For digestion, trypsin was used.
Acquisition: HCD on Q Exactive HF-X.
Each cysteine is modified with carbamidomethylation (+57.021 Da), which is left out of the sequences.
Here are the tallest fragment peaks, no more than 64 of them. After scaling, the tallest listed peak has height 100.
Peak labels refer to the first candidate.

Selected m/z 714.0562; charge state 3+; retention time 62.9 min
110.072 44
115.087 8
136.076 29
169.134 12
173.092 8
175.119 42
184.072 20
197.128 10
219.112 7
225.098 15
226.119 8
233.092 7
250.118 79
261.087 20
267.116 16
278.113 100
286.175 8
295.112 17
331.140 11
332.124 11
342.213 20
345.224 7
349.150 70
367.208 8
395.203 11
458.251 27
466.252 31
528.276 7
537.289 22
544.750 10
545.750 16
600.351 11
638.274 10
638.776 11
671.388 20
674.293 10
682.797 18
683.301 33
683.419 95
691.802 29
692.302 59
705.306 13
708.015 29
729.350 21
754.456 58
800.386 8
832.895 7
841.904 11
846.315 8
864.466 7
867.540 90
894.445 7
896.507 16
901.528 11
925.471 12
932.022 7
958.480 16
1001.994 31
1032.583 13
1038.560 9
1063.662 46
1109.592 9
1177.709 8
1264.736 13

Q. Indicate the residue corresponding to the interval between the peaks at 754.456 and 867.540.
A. Spacing 113.084 -> leucine or isoleucine (L/I), residue mass 113.084.

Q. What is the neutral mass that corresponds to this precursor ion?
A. Taking the proton mass 1.00728 off the m/z and then multiplying by 3 gives 2139.147 Da.

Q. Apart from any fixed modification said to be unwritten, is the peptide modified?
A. Yes, a diglycine remnant of ubiquitin on K7.

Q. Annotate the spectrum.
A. y1 (175.119), y3 (345.224), y6 (683.419), y6^2 (342.213), y7 (754.456), y8 (867.540), y10 (1063.662), y11 (1177.709), y12 (1264.736), y16^2 (896.507), y17^2 (932.022), b2 (278.113), b3 (349.150), b2-NH3 (261.087), b3-H2O (331.140), b3-NH3 (332.124), b17-NH3^2 (925.471), a2 (250.118), internal PV-CO (169.134), internal PV (197.128), internal PQ (226.119), internal PSTK[GG] (528.276), internal PSTK[GG]SN (729.350), immonium Y (136.076)

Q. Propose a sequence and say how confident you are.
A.
- NYAPSTK[GG]SNPVLAPQIAVR: very strong, 99%

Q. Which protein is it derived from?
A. Mechanosensitive ion channel protein (A0A0F7ST59), residues 336 to 354.